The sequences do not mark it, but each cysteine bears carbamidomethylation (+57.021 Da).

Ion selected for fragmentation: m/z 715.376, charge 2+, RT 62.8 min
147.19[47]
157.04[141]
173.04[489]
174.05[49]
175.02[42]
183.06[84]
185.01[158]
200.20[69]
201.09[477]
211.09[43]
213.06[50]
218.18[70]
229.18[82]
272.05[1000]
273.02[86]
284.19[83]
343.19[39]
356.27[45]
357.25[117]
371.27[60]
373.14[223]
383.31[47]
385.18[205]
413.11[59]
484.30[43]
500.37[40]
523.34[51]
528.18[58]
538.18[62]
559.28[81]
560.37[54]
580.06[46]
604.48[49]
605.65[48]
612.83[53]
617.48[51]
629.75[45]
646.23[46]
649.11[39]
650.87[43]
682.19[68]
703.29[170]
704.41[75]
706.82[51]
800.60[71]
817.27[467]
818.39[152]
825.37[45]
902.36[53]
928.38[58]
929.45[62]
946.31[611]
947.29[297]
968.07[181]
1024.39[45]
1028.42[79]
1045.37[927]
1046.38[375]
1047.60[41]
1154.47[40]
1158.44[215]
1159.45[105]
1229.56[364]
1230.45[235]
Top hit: TVAIVENGSWTPR
Reliability: secure, 99%
Calculated monoisotopic mass: 1428.7361 Da | Backbone bonds with an ion: 9 of 12 | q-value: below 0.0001 | Source protein: Metallo-beta-lactamase domain protein (HMPREF0389_01463, D6GTM5) | Residues: 341-353 | Protein's organism: Filifactor alocis | Observed mass: 1428.737 Da | Residues the ladder does not order: T1-V2, A3-I4, T11-P12
Explained peaks:
147.19[47] [?]
157.04[141] [y_1-H2O]
173.04[489] [a_2]
174.05[49] [?]
175.02[42] [y_1]
183.06[84] [b_2-H2O]
185.01[158] [?]
200.20[69] [?]
201.09[477] [b_2]
211.09[43] [?]
213.06[50] [?]
218.18[70] [?]
229.18[82] [?]
272.05[1000] [y_2 or b_3]
273.02[86] [?]
284.19[83] [?]
343.19[39] [?]
356.27[45] [?]
357.25[117] [a_4]
371.27[60] [?]
373.14[223] [y_3]
383.31[47] [?]
385.18[205] [b_4]
413.11[59] [?]
484.30[43] [b_5]
500.37[40] [?]
523.34[51] [y_9++]
528.18[58] [?]
538.18[62] [?]
559.28[81] [y_4]
560.37[54] [?]
580.06[46] [?]
604.48[49] [?]
605.65[48] [?]
612.83[53] [?]
617.48[51] [?]
629.75[45] [?]
646.23[46] [y_5]
649.11[39] [?]
650.87[43] [?]
682.19[68] [?]
703.29[170] [y_6]
704.41[75] [y_6 iso1]
706.82[51] [?]
800.60[71] [?]
817.27[467] [y_7]
818.39[152] [y_7 iso1]
825.37[45] [?]
902.36[53] [?]
928.38[58] [y_8-H2O]
929.45[62] [?]
946.31[611] [y_8]
947.29[297] [y_8 iso1]
968.07[181] [?]
1024.39[45] [?]
1028.42[79] [y_9-NH3]
1045.37[927] [y_9]
1046.38[375] [y_9 iso1]
1047.60[41] [?]
1154.47[40] [?]
1158.44[215] [y_10 or b_11]
1159.45[105] [?]
1229.56[364] [y_11]
1230.45[235] [y_11 iso1]

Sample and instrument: The sample derives from Filifactor alocis. Sample conditions: material: cells; medium: fastidious anaerobe agar; time: 3 days; extract: tryptic digest (PreOmics iST). Digestion was done with trypsin. Fragmentation: HCD; instrument: Orbitrap Fusion. The fragment scans are low resolution (about ±0.5 m/z).